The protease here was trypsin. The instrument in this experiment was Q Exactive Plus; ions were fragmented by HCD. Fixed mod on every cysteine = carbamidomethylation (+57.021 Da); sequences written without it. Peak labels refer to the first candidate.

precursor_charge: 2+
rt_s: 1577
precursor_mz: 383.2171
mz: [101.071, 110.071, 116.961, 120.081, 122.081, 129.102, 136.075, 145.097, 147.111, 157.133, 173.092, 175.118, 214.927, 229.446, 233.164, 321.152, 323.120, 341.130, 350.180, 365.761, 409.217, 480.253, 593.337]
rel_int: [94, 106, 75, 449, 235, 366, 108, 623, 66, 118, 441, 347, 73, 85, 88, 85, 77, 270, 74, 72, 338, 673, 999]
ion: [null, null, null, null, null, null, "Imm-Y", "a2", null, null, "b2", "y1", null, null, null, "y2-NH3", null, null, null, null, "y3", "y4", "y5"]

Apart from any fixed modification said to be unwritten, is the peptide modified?
No.

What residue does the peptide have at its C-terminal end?
R = arginine.

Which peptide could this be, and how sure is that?
TALAAYR
Est. probability: 98%